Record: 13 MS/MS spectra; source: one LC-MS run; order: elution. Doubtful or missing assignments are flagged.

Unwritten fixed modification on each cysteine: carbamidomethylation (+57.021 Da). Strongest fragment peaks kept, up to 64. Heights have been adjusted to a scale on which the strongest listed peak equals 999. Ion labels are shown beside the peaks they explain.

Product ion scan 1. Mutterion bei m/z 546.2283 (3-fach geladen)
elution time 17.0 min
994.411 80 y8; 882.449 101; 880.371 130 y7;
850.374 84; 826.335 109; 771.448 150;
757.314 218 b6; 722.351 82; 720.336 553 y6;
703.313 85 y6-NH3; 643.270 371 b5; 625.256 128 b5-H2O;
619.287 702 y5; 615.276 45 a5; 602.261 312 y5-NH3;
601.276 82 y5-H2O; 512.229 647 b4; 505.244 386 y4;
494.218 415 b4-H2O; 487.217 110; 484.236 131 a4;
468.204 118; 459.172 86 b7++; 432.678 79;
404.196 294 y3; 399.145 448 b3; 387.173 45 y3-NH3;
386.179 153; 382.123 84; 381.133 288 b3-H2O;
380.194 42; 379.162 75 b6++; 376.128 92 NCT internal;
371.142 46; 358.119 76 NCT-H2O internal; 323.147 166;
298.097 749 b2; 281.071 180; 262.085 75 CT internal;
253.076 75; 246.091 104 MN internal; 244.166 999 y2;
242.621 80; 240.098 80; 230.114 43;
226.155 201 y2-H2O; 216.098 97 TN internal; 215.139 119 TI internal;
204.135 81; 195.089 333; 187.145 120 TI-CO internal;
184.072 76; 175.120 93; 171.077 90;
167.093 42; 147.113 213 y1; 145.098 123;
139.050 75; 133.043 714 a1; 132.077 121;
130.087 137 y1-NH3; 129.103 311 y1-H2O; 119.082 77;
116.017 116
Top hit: CHTIMNCTNTCPK [99%]
Mass error: +0.3 ppm; Backbone bonds with an ion: 11 of 12; Precursor neutral mass: 1635.663 Da

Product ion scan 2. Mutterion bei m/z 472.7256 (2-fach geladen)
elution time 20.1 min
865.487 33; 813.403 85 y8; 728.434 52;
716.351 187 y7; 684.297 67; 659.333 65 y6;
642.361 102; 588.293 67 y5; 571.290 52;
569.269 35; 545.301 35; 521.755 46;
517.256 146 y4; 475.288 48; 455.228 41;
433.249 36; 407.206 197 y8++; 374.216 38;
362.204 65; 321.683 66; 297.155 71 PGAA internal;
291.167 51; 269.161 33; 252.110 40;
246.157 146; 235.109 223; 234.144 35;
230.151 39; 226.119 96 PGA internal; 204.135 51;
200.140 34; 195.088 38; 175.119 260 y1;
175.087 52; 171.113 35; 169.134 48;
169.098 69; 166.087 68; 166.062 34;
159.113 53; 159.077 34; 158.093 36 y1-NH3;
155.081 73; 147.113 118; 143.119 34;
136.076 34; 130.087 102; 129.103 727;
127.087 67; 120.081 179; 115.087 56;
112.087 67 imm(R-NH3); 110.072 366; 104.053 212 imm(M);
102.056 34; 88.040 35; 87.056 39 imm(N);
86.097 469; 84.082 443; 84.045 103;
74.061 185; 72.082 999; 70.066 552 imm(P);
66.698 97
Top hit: MPGAAPMNR [99%]
Mass error: -0.2 ppm; Backbone bonds with an ion: 6 of 8; Precursor neutral mass: 943.437 Da

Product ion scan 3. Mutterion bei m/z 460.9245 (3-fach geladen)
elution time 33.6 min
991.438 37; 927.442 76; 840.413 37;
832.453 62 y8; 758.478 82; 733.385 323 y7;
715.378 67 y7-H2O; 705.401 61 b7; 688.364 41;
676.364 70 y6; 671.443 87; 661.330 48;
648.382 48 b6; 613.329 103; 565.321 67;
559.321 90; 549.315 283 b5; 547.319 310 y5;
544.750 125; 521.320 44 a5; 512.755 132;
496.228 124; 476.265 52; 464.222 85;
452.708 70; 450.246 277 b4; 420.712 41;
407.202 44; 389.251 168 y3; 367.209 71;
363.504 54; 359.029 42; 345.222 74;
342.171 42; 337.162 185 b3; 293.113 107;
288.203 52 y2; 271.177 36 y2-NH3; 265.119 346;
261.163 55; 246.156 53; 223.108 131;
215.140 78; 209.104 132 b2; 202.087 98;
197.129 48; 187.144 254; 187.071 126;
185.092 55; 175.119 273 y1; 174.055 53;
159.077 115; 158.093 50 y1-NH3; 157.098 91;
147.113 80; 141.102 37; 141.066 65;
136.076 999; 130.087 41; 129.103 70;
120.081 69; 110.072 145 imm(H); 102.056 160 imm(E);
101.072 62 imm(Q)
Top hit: AHQLVVGESATIR [99%]
Mass error: -0.3 ppm; Backbone bonds with an ion: 10 of 12; Precursor neutral mass: 1379.752 Da

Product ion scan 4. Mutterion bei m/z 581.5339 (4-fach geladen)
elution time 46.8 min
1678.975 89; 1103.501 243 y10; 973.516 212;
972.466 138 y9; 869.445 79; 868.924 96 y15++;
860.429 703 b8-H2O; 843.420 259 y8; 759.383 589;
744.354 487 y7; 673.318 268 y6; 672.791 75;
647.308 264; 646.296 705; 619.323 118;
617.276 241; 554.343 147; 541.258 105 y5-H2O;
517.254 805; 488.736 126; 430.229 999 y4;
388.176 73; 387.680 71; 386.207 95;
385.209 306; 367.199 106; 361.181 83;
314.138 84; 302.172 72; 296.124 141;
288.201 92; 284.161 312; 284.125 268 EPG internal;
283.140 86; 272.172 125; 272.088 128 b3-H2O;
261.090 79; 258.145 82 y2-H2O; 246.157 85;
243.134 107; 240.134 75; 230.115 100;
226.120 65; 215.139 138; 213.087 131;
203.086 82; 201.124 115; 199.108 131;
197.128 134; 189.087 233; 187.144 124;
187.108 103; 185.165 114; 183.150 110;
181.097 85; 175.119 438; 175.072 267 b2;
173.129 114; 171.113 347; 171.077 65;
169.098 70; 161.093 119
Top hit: SSDPTVYKDKVMEVANEPGEK [90%]
Mass error: +0.7 ppm; Backbone bonds with an ion: 8 of 20; Precursor neutral mass: 2322.106 Da
Further peaks fit a co-eluting peptide: TSLTIEPMNR [z=2] - y1 175.12, b2 189.09, b3 302.17, y4 517.25, y5 646.30, y6 759.38, y8 973.52

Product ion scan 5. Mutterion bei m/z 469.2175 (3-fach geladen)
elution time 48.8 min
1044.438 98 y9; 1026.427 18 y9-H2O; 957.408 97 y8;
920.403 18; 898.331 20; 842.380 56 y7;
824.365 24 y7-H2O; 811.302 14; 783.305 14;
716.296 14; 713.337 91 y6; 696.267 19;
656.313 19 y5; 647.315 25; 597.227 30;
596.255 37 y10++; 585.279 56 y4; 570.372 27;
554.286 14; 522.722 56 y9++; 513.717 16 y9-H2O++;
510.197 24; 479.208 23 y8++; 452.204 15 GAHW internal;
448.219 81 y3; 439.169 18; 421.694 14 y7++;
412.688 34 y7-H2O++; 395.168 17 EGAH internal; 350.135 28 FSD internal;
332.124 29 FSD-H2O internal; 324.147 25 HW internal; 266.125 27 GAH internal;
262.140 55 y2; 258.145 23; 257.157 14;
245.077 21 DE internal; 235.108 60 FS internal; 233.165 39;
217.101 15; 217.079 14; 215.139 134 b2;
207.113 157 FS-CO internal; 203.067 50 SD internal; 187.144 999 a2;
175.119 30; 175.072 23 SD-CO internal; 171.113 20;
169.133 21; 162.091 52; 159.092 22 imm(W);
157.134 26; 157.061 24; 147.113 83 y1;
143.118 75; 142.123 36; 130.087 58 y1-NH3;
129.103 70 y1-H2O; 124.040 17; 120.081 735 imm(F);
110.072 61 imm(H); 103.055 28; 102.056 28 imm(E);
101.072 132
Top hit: TLFSDEGAHWDK [99%]
Mass error: -0.2 ppm; Backbone bonds with an ion: 10 of 11; Precursor neutral mass: 1404.631 Da

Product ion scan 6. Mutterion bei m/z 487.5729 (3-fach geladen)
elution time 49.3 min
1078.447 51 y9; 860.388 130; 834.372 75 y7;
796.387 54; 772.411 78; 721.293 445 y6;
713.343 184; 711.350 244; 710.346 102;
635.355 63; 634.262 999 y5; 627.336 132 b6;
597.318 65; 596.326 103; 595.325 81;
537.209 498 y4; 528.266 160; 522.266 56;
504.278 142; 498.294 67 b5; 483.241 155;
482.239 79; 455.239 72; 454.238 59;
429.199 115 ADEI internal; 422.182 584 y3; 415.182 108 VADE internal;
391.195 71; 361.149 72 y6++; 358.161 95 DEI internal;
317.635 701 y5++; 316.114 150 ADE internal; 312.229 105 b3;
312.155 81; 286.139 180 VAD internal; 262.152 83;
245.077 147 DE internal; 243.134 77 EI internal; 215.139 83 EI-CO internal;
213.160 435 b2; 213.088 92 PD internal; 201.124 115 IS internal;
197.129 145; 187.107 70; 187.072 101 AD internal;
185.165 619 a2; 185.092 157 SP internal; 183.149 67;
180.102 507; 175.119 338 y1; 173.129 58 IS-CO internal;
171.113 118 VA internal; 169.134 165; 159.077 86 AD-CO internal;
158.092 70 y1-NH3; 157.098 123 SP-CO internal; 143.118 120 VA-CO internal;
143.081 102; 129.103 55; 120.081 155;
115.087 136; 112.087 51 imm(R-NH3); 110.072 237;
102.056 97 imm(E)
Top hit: LVVADEISPDSCR [99%]
Mass error: -0.6 ppm; Backbone bonds with an ion: 10 of 12; Precursor neutral mass: 1459.697 Da

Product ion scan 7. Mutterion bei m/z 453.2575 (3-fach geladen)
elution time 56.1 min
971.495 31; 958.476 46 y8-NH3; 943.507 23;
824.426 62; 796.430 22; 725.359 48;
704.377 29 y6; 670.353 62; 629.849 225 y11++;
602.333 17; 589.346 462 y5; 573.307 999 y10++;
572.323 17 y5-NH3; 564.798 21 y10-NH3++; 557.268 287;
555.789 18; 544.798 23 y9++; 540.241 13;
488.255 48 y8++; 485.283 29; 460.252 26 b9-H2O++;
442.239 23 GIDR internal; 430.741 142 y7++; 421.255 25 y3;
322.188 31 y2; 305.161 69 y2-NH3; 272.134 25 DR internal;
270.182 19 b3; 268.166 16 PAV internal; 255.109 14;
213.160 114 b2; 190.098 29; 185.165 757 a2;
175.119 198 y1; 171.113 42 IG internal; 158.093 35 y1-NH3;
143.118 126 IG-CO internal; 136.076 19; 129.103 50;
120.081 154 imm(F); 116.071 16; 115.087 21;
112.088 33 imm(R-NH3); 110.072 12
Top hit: VIGIDRDPAVFR [99%]
Mass error: -0.5 ppm; Backbone bonds with an ion: 10 of 11; Precursor neutral mass: 1356.751 Da

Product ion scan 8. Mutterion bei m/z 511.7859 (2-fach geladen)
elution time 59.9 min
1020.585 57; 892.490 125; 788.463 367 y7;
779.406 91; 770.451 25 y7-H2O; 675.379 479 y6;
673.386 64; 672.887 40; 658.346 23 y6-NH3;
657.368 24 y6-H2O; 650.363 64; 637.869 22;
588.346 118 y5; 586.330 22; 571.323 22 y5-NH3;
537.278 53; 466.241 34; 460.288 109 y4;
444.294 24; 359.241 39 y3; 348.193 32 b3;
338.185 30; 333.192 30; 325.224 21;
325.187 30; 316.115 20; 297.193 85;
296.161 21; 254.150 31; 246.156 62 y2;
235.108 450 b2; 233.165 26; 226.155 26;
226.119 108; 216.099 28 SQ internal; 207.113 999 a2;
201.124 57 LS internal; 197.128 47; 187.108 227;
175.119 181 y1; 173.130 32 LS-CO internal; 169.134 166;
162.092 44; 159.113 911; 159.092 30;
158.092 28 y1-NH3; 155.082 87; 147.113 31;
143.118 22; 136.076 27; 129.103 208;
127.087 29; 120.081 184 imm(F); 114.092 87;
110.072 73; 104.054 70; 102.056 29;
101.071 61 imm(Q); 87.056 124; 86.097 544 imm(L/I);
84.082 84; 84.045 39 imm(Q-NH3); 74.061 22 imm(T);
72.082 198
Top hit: SFLSQTLAR [99%]
Mass error: +1.6 ppm; Backbone bonds with an ion: 7 of 8; Precursor neutral mass: 1021.557 Da
Further peaks fit a co-eluting peptide: SVAGPVKLELAQYR [z=3] - b2 187.11, y2 338.19, y3 466.24, y4 537.28, y5 650.36, y6 779.41, y7 892.49, y8 1020.59

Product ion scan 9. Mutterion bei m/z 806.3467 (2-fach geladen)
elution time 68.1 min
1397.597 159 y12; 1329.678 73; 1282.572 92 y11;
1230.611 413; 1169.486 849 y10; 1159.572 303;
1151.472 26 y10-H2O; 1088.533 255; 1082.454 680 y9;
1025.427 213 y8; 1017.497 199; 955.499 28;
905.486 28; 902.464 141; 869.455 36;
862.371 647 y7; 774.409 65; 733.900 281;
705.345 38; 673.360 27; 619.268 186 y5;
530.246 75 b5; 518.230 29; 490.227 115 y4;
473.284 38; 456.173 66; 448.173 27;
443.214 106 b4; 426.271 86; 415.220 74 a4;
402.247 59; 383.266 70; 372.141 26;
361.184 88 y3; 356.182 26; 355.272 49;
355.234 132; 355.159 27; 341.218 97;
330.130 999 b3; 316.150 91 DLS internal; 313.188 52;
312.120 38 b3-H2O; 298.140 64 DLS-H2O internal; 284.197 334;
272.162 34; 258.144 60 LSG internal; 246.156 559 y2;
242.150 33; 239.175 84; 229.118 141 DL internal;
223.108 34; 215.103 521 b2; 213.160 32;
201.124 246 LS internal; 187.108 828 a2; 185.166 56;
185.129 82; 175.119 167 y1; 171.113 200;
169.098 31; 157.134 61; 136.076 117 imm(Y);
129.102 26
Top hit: DVDLSGYGWEEDAR [99%]
Mass error: -3.7 ppm; Backbone bonds with an ion: 11 of 13; Precursor neutral mass: 1610.679 Da
Further peaks fit a co-eluting peptide: VALVAAADQTEAALNR [z=2] - b2 171.11, b3 284.20, b4 383.27, y3 402.25, y4 473.28, y6 673.36, y7 774.41, y8 902.46, y9 1017.50, y10 1088.53, y11 1159.57, y12 1230.61, y13 1329.68

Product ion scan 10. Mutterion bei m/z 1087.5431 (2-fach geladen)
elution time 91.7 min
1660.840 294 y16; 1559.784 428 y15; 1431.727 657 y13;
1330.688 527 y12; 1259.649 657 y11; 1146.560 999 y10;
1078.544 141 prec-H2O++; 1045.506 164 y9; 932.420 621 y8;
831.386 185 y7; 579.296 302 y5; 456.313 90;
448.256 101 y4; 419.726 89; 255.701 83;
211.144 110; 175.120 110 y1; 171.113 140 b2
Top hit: GIVDETGATAITITHDMSSVR [99%]
Mass error: +1.4 ppm; Backbone bonds with an ion: 13 of 20; Precursor neutral mass: 2173.072 Da

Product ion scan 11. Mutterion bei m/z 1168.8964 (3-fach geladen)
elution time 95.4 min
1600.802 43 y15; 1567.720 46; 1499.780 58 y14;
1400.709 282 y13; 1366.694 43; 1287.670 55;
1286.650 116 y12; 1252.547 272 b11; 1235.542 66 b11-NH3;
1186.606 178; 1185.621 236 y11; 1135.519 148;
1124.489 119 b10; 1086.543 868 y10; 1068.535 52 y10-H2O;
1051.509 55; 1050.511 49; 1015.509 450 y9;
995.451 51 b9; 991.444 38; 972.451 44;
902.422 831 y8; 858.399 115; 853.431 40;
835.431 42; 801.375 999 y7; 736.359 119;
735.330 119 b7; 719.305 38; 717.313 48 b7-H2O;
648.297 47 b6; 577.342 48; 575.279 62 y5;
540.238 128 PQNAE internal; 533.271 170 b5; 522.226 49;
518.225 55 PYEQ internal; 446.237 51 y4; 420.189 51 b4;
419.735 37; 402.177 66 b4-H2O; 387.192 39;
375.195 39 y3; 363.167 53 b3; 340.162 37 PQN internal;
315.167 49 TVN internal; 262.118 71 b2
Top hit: NFTGIDSPYEQPQNAELTVNTVALTPEEAAER [99%]
Mass error: -0.5 ppm; Backbone bonds with an ion: 21 of 31; Precursor neutral mass: 3503.667 Da

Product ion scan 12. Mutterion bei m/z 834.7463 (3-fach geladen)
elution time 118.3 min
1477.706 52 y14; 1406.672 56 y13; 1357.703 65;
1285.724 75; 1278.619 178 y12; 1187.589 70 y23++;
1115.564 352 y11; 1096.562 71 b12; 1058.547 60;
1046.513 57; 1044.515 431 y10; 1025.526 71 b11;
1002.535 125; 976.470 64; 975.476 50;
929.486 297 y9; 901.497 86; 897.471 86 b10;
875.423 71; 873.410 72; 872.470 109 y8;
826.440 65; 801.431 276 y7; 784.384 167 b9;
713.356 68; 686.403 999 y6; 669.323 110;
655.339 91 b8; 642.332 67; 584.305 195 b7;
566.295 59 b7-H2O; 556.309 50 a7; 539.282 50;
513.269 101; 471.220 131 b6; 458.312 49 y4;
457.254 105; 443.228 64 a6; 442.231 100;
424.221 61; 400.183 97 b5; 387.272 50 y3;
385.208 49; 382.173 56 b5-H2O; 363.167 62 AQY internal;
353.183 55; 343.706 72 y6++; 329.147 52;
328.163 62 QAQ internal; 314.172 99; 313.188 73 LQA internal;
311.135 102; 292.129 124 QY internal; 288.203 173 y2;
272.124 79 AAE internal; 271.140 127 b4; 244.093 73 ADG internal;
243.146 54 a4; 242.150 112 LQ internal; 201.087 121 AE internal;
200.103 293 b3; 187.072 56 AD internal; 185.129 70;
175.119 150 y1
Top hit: GAAAEALAELQAQYADGADPMAVLR [99%]
Mass error: -2.0 ppm; Backbone bonds with an ion: 22 of 24; Precursor neutral mass: 2501.217 Da
Further peaks fit a co-eluting peptide: LAEAGILTGWIIEQR [z=2] - b2 185.13, b3 314.17, b4 385.21, b5 442.23, y8 1002.54, y11 1285.72

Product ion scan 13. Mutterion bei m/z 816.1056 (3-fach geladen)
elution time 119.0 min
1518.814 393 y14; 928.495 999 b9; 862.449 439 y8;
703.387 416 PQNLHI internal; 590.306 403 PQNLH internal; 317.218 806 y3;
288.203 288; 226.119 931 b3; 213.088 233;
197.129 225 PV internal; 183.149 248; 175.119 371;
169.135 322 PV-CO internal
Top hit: GPAPQNLHIPVAEFLDDTTIKLG [60%]
Precursor neutral mass: 2445.295 Da

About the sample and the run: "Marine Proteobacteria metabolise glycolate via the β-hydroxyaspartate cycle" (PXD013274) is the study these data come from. This sample is of Paracoccus denitrificans PD1222 origin. Enzymatic digestion was performed using trypsin. The measurements were made on Q Exactive.